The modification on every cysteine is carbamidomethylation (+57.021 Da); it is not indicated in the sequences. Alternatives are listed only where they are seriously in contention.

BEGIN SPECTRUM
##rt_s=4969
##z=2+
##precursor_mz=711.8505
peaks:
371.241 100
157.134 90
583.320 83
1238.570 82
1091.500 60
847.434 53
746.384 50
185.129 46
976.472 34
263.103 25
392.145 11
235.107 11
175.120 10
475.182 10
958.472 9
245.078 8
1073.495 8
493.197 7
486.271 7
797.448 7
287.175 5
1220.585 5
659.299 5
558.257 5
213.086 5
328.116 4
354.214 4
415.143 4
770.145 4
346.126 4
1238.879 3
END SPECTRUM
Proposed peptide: AIFDETYPDPVR
ID confidence: 0.99
Mods: none; Elemental formula: C65H95N15O21; Monoisotopic mass: 1421.6827 Da; Backbone bonds with an ion: 9 of 11; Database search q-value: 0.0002; Observed mass: 1421.686 Da
Annotated peaks: y3 371.241 | a2 157.134 | y5 583.320 | y10 1238.570 | y9 1091.500 | y7 847.434 | y6 746.384 | b2 185.129 | y8 976.472 | int. FD 263.103 | int. FDE 392.145 | int. FD-CO 235.107 | y1 175.120 | y8-H2O 958.472 | int. DE 245.078 | y9-H2O 1073.495 | int. FDET 493.197 | y4 486.271 | b6-H2O 659.299 | b5-H2O 558.257 | int. PD 213.086 | int. DET-H2O 328.116 | y3-NH3 354.214 | int. DET 346.126

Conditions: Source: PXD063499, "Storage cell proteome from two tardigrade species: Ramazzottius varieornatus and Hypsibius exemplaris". The study covers Ramazzottius varieornatus and Hypsibius exemplaris. Conditions of this sample: material: storage cells; treatment: starved 48 h. Protein cleavage by trypsin. Fragmentation was carried out by HCD, with Orbitrap Exploris 480 as the instrument.